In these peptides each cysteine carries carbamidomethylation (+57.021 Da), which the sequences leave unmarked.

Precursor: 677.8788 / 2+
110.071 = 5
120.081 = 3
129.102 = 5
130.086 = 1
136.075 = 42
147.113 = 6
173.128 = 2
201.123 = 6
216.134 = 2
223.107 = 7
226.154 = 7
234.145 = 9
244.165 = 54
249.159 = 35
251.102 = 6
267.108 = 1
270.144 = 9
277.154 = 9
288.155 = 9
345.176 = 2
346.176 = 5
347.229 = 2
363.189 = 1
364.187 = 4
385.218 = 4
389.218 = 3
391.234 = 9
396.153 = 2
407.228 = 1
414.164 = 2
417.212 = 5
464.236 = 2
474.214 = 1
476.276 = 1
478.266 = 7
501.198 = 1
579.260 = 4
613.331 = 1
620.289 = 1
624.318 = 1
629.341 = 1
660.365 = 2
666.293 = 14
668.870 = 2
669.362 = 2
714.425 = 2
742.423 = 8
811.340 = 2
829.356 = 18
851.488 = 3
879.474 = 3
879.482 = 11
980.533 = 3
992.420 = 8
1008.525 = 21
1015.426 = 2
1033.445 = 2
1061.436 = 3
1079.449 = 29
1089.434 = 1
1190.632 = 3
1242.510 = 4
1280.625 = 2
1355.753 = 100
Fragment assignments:
- imm(H), 110.071
- imm(F), 120.081
- y1-H2O, 129.102
- y1-NH3, 130.086
- y1, 147.113
- y2-H2O, 216.134
- y2, 234.145
- y3, 347.229
- b3, 385.218
- y4, 476.276
- y5, 613.331
- b5, 629.341
- precursor-H2O++, 668.870
- precursor-NH3++, 669.362
- a6, 714.425
- b6, 742.423
- a7, 851.488
- b7, 879.482
- a8, 980.533
- b8, 1008.525
- b10-H2O, 1190.632
Likeliest peptide: IRDPFIHEISK
Match confidence: confident
Competing matches: none in contention
Theoretical neutral mass: 1353.7405 Da; Precursor neutral mass: 1353.743 Da; Order taken from the database: I1-D3, P4-F5

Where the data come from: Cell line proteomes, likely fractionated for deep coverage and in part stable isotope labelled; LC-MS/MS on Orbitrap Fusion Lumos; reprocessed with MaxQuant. Digestion of the proteins employed trypsin. Instrument used: Orbitrap Fusion Lumos.